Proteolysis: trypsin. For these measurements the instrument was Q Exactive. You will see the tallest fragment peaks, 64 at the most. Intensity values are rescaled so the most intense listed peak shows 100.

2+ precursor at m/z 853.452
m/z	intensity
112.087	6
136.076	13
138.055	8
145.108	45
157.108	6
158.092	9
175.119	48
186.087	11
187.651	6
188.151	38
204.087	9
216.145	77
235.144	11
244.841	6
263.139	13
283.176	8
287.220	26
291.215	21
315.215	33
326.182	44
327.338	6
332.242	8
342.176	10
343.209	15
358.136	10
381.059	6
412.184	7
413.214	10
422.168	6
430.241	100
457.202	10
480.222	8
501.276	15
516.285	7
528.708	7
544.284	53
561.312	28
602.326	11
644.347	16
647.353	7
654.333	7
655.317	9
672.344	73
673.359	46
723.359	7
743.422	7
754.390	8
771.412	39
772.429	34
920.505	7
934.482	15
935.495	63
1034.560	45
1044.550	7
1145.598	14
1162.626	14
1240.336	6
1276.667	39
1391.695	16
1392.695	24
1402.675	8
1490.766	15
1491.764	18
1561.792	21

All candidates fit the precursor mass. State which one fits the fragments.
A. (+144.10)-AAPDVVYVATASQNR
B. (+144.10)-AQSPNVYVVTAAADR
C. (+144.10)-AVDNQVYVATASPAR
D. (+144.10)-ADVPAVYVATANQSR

Best fit: C

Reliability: 0.99
Identified fragments:
175.12  y1
343.21  y3
501.28  y5
602.33  y6
673.36  y7
772.43  y8
935.50  y9
1034.56  y10
1162.63  y11
1391.70  y13
1490.77  y14
216.15  b1
315.22  b2
430.24  b3
544.28  b4
672.34  b5
771.41  b6
934.48  b7
1276.67  b11
157.11  y1-H2O
158.09  y1-NH3
326.18  y3-NH3
413.21  y4-NH3
1145.60  y11-NH3
654.33  b5-H2O
655.32  b5-NH3
754.39  b6-NH3
188.15  a1
287.22  a2
644.35  a5
743.42  a6
235.14  internal VY-CO
263.14  internal VY
342.18  internal NQV
358.14  internal DNQ
457.20  internal VDNQ
112.09  imm R-NH3
136.08  imm Y
145.11  whole tag
1392.70  y13 M+1
1491.76  y14 M+1